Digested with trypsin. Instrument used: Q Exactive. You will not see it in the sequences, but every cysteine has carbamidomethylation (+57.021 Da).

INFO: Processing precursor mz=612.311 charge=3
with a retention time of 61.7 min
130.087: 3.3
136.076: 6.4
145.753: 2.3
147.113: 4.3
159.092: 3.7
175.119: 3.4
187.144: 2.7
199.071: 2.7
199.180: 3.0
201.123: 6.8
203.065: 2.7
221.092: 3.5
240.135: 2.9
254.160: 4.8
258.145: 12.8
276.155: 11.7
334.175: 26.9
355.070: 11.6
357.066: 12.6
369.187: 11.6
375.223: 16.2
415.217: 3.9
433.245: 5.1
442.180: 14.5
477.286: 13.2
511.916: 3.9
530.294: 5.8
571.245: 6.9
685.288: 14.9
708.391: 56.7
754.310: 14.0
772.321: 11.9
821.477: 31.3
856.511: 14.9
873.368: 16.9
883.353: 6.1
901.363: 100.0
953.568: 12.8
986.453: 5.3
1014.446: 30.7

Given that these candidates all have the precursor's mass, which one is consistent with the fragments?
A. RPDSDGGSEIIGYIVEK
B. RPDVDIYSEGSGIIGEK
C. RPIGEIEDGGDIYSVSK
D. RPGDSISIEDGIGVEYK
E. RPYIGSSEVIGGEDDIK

Pick A, RPDSDGGSEIIGYIVEK. Ion types: b and y; matched: 12 for A, 4 for B, 2 for C, 3 for D and 3 for E.

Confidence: 99%
Assigned peaks: y1 at 147.113, y2 at 276.155, y3 at 375.223, y6 at 708.391, y7 at 821.477, b2 at 254.160, b3 at 369.187, b5 at 571.245, b7 at 685.288, b8 at 772.321, b9 at 901.363, b10 at 1014.446, y1-NH3 at 130.087, y2-H2O at 258.145, b8-H2O at 754.310, b9-H2O at 883.353, b9-H2O++ at 442.180, a9 at 873.368, a10 at 986.453, internal DS at 203.065, internal GY at 221.092, internal IGY at 334.175, internal GYIV at 433.245, Imm-Y at 136.076